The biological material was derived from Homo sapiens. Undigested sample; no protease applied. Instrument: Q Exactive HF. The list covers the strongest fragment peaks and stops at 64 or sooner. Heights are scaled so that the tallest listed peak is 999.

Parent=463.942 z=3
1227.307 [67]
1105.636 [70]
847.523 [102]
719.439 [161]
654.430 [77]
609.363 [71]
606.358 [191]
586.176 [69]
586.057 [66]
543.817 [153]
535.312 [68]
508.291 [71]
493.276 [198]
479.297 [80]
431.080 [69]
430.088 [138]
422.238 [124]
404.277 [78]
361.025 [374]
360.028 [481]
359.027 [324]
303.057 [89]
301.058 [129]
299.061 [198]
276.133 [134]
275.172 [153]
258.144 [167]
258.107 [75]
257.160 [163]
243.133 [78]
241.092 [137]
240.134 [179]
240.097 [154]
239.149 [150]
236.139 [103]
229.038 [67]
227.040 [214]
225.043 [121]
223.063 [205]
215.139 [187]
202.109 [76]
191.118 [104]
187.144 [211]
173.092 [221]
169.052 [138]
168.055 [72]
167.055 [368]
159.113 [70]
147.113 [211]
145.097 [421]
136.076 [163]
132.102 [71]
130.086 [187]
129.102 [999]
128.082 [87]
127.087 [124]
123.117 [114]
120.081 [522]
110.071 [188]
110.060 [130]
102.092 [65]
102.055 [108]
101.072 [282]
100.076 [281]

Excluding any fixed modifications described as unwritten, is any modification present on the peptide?
The answer is no.

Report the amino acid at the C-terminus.
K, lysine.

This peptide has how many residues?
It contains 12 residues.

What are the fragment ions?
101.072  imm. Q
102.055  imm. E
120.081  imm. F
129.102  y1-H2O
130.086  y1-NH3
145.097  a2
147.113  y1
173.092  b2
257.160  y2-H2O
258.144  y2-NH3
275.172  y2
422.238  y3
493.276  y4
543.817  y9-H2O++
606.358  y5
609.363  y10++
719.439  y6

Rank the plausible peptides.
ATLEQKILAFQK
How sure: very strong